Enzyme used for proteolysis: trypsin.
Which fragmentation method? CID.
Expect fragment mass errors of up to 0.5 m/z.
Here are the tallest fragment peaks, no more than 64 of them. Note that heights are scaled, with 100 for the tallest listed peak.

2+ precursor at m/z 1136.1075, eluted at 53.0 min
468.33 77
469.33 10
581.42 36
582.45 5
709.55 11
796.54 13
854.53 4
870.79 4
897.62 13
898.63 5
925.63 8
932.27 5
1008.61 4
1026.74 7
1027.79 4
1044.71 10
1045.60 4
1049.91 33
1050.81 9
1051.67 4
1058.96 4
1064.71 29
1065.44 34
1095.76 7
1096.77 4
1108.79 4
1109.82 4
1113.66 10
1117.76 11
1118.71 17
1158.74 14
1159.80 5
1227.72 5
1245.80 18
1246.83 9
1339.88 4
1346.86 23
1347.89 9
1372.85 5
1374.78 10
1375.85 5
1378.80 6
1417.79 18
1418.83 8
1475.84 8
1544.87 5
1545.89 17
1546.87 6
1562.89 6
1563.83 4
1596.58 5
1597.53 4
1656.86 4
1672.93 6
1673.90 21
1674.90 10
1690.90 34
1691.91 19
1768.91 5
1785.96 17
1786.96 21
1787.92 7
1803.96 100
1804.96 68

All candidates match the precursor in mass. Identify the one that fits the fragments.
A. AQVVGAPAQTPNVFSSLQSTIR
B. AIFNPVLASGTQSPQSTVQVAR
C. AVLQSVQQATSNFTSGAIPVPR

C, namely AVLQSVQQATSNFTSGAIPVPR.

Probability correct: 99%
Peak annotations: 1803.96 [b(18)] | 468.33 [y(4)] | 1804.96 [b(18) 13C] | 581.42 [y(5)] | 1690.90 [b(17)] | 1346.86 [y(13)] | 1673.90 [y(16)] | 1786.96 [b(18)-NH3] | 1691.91 [b(17) 13C] | 1245.80 [y(12)] | 1417.79 [y(14)] | 1785.96 [b(18)-H2O] | 1545.89 [y(15)] | 1158.74 [y(11)] | 796.54 [y(8)] | 897.62 [y(9)] | 709.55 [y(7)] | 1374.78 [b(13)] | 1044.71 [y(10)] | 469.33 [y(4) 13C] | 1674.90 [y(16) 13C] | 1113.66 [b(11)] | 1347.89 [y(13) 13C] | 1246.83 [y(12) 13C] | 1475.84 [b(14)] | 925.63 [b(9)] | 1418.83 [y(14) 13C] | 1787.92 [b(18)-NH3 13C] | 1095.76 [b(11)-H2O] | 1562.89 [b(15)] | 1672.93 [b(17)-H2O] | 1546.87 [y(15) 13C] | 582.45 [y(5) 13C] | 1375.85 [b(13) 13C] | 1159.80 [y(11) 13C] | 898.63 [y(9) 13C] | 1544.87 [b(15)-H2O] | 1656.86 [y(16)-NH3] | 1008.61 [b(10)-H2O] | 1045.60 [y(10) 13C] | 854.53 [b(8)] | 1563.83 [b(15) 13C]